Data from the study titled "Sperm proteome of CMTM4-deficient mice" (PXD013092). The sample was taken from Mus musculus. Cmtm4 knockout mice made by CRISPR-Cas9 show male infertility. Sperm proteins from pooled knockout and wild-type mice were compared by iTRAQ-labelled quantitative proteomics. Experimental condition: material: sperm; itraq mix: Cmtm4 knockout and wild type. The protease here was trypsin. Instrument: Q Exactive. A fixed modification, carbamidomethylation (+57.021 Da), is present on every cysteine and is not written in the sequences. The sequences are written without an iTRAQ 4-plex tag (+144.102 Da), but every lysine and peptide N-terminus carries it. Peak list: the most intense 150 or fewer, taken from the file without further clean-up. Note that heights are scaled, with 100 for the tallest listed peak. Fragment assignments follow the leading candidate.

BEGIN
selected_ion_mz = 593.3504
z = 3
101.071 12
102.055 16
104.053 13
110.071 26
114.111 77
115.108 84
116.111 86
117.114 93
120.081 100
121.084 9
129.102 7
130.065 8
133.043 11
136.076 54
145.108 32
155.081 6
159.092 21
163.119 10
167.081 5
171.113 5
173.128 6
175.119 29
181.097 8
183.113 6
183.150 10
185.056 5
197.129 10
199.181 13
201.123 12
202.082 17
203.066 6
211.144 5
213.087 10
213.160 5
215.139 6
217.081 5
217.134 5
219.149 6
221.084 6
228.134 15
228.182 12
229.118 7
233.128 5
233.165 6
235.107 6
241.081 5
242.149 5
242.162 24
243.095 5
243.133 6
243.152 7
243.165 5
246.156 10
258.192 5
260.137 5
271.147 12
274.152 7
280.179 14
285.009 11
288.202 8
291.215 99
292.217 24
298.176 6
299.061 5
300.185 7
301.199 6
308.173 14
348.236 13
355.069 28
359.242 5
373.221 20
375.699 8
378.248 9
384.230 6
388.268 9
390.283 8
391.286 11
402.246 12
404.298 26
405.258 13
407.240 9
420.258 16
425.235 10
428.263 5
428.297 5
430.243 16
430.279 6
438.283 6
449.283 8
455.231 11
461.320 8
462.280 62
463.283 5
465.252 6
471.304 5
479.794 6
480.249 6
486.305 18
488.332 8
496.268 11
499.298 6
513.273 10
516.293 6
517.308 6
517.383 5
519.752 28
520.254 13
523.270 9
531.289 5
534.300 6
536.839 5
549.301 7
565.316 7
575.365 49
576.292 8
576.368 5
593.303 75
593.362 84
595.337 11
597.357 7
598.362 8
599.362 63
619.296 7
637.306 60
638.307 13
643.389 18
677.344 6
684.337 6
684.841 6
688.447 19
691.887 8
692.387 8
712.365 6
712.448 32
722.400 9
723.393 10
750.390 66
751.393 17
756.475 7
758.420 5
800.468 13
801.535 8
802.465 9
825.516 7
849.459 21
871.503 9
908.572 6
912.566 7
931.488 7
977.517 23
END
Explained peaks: y1 = 291.215 | y2 = 405.258 | y3 = 462.280 | y4 = 575.365 | y5 = 688.447 | y6 = 801.535 | b1 = 308.173 | b5 = 637.306 | b6 = 750.390 | b7 = 849.459 | b8 = 977.517 | y7-NH3 = 912.566 | b5-H2O = 619.296 | a1 = 280.179 | a6 = 722.400 | Imm-Q = 101.071 | Imm-Y = 136.076 | intact tag = 145.108 | tag reporter = 114.111 | tag reporter = 115.108 | tag reporter = 116.111 | tag reporter = 117.114 | y1 isotope = 292.217 | y3 isotope = 463.283 | y4 isotope = 576.368 | b5 isotope = 638.307 | b6 isotope = 751.393
Matches:
1. YAGSNIVQLLIGNK | 99%
Bond coverage: 10 of 13